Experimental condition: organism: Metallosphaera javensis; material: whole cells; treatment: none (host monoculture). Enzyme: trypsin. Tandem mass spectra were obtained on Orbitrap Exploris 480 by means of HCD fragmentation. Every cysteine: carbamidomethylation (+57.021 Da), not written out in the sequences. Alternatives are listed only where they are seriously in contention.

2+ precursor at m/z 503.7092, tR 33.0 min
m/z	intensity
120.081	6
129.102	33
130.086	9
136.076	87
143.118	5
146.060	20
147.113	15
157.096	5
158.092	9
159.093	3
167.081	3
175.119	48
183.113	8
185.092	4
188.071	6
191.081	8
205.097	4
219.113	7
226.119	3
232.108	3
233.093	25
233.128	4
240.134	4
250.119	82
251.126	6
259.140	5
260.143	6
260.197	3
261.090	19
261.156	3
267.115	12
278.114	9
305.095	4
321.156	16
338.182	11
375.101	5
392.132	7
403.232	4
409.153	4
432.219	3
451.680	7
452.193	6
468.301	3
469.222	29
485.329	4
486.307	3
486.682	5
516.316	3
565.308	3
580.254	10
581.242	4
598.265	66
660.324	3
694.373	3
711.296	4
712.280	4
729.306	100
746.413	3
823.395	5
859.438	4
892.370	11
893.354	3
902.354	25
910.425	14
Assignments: y1 175.12; y2 338.18; y3 469.22; y4 598.27; y5 729.31; y6 892.37; b2 278.11; b3 409.15; y1-NH3 158.09; y2-NH3 321.16; y3-NH3 452.19; y4-H2O 580.25; y4-NH3 581.24; y5-H2O 711.30; y5-NH3 712.28; b2-NH3 261.09; b3-NH3 392.13; a2 250.12; imm. Y 136.08
ID: NYMEMYR
Certainty: almost certain
Elemental formula: C43H63N11O13S2; Theoretical neutral mass: 1005.4048 Da; Mass error: -1.0 ppm; Explained intensity: 63%; Bond coverage: 6 of 6; Observed mass: 1005.404 Da; Order not shown by the fragments: none